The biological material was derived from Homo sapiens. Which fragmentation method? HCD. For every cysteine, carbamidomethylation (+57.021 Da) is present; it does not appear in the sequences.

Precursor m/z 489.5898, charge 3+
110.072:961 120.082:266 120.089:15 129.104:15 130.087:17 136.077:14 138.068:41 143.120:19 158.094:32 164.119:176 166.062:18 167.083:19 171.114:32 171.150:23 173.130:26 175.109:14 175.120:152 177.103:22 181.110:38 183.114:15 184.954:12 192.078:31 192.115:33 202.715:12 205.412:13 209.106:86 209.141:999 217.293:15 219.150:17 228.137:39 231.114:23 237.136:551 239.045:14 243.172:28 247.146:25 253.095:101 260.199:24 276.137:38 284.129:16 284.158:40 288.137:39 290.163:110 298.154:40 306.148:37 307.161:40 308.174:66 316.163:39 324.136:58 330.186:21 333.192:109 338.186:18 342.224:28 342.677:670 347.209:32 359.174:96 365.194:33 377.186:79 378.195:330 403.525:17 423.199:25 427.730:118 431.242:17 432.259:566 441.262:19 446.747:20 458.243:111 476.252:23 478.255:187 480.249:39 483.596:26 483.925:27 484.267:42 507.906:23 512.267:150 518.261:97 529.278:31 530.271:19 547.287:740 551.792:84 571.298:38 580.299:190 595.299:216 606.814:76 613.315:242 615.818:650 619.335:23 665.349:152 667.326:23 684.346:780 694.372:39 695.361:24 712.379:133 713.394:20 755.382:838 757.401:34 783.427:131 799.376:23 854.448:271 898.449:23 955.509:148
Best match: HVAGFTVAHDVSAR (confident, 99%)
PTMs: none
Formula: C64H99N21O19
Theoretical neutral mass: 1465.7426 Da
Precursor error: +3.4 ppm
Intensity explained: 88%
Bond coverage: 12 of 13
Measured neutral mass: 1465.748 Da
Residues whose order the peaks leave open: S12-A13
Fragment matches: immonium H (110.072) | immonium F (120.082) | internal-VA-CO (143.120) | y1-NH3+ (158.094) | internal-VA (171.114) | y1+ (175.120) | internal-AH-CO (181.110) | internal-AH (209.106) | a2+ (209.141) | internal-VAG (228.137) | b2+ (237.136) | internal-HD (253.095) | internal-AGF (276.137) | internal-GFT-H2O (288.137) | b3-H2O+ (290.163) | b6-H2O++ (298.154) | internal-GFT (306.148) | b6++ (307.161) | b3+ (308.174) | y3-NH3+ (316.163) | y3+ (333.192) | y6++ (342.677) | b4+ (365.194) | internal-AGFT (377.186) | y7++ (378.195) | internal-VAHD (423.199) | y8++ (427.730) | y4+ (432.259) | y9++ (478.255) | a5+ (484.267) | b5+ (512.267) | b10++ (518.261) | y5-H2O+ (529.278) | y5+ (547.287) | y10++ (551.792) | y11-H2O++ (571.298) | y11++ (580.299) | b6-H2O+ (595.299) | y12-H2O++ (606.814) | b6+ (613.315) | y12++ (615.818) | y13++ (665.349) | y6-NH3+ (667.326) | y6+ (684.346) | b7-H2O+ (694.372) | b7+ (712.379) | y7+ (755.382) | b8+ (783.427) | y8+ (854.448) | y9+ (955.509)